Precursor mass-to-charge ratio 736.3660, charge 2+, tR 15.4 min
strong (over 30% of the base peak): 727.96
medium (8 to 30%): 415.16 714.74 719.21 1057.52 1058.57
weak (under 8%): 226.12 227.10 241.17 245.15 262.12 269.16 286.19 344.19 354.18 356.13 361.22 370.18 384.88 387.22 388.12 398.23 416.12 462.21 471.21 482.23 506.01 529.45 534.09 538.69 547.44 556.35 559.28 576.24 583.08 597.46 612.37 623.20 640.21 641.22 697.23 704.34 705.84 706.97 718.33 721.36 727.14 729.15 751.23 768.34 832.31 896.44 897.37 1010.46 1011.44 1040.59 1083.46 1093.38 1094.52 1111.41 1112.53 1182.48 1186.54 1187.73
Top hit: REEPQQQNTVSR
ID confidence: firm, 99%
Lower-ranked matches: none
Modifications: none
Precursor error: -0.0 ppm
Intensity explained: 42%
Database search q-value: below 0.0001
Protein: Cell division protein FtsZ (ftsZ, P17865)
Organism: Bacillus subtilis
Precursor neutral mass: 1470.717 Da
Peak labels: {"b3": 415.16, "y9": 1057.52, "y9 13C": 1058.57, "a3": 387.22, "b2": 286.19, "y2-NH3": 245.15, "b5": 640.21, "b6": 768.34, "y10": 1186.54, "b3-NH3": 398.23, "b7": 896.44, "b3 13C": 416.12, "y9++": 529.45, "b9": 1111.41, "b2-NH3": 269.16, "y2": 262.12, "b8": 1010.46, "y4": 462.21, "y5-NH3": 559.28, "y5": 576.24, "y7": 832.31, "y3-NH3": 344.19, "y10 13C": 1187.73, "y6": 704.34, "y3": 361.22, "b9 13C": 1112.53, "b7 13C": 897.37, "b8 13C": 1011.44, "b5 13C": 641.22}

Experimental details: The biological material was derived from Bacillus subtilis subsp. subtilis NCIB 3610 = ATCC 6051 = DSM 10. Conditions of this sample: strain: NCIB 3610; material: pellicle biofilm cells; time: 28 h. Proteolytic enzyme: trypsin. Fragmentation = HCD. Fragment masses are of low resolution, good to about 0.5 m/z.